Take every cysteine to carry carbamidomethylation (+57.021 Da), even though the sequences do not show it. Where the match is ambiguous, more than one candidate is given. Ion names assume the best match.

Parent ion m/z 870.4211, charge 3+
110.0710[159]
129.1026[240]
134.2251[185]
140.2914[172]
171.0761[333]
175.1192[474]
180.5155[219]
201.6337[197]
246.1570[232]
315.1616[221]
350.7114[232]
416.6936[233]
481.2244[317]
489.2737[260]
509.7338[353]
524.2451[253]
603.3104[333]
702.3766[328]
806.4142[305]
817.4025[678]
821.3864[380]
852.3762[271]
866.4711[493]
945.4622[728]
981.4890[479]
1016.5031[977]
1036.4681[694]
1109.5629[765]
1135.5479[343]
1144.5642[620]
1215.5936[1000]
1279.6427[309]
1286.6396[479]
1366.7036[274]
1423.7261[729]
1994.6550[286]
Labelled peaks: y1 +R = 175.12 | y2 +A = 246.16 | y5 +VEE = 603.31 | y6 +V = 702.38 | y7 +D = 817.40 | y8 +Q = 945.46 | y9 +A = 1016.50 | y10 +Q = 1144.56 | y11 +A = 1215.59 | y12 +A = 1286.64 | b5 = 524.25 | b8 +PAE = 821.39 | b11 +ASG = 1036.47 | b12 +V = 1135.55 | b10-18^2 = 481.22 | b11-18^2 = 509.73 | H immonium = 110.07
Sequences that fit: {"VHEGTPAEASGVSTAAQAQDVVEEAR": "almost certain"}
Modifications: none; Chemical formula: C107H173N33O43; Precursor mass error: +1.9 ppm; Explained intensity: 57%; Bonds covered: 14 of 25; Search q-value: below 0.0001; Protein's organism: Toxoplasma gondii; Measured neutral mass: 2608.241 Da; Order taken from the database: V1-T5, P6-E8, A9-G11, S13-T14, V22-E24

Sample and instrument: The sample originates from Toxoplasma gondii ME49. Sample conditions: strain: ME49; extract: in-gel tryptic digest. Protease used: trypsin. Acquisition was done on Orbitrap Eclipse.